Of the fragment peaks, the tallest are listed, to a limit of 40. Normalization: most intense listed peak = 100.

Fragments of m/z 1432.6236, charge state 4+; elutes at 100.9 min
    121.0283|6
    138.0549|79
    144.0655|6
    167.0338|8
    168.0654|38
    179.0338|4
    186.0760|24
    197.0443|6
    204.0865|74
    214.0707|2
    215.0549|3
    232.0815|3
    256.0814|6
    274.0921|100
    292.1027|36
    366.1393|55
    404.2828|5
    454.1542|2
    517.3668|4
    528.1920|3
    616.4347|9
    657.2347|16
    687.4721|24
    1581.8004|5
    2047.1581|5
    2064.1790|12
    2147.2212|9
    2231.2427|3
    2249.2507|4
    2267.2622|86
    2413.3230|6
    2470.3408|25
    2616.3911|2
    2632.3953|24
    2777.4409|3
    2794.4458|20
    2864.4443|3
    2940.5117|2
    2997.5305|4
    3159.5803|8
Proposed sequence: [TMTpro]-VLVAPPSEEAN[Glycan:HexNAc6Hex7Fuc1NeuAc4]TTK[TMTpro]
Certainty: strong, 90%
Molecular formula: C219[13C]14H382N28[15N]4O130; Theoretical neutral mass: 5726.4615 Da; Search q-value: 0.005; Measured neutral mass: 5726.465 Da
Peak labels:
ox NeuAc-H2O	274.0921
Y1+	2267.2622
ox HexNAc fragment	138.0549
ox HexNAc	204.0865
ox HexHexNAc	366.1393
ox HexNAc-2H2O	168.0654
ox NeuAc	292.1027
Y2+	2470.3408
ox HexNAc-H2O	186.0760
b4+	687.4721
Y3+	2632.3953
Y4+	2794.4458
ox HexHexNAcNeuAc	657.2347
Y0+	2064.1790
b3+	616.4347
Y1+Fuc+	2413.3230
ox HexNAc fragment	144.0655
b1+	404.2828
b2+	517.3668
ox Hex2HexNAc	528.1920
Y2+Fuc+	2616.3911

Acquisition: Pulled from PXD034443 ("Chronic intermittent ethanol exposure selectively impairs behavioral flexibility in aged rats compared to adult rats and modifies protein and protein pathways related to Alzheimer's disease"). In terms of species, the sample is from Rattus norvegicus. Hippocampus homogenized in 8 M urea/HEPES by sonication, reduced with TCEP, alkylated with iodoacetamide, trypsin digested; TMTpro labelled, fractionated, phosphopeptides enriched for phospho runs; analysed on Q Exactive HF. The sample was digested using trypsin. Data acquired on Q Exactive HF.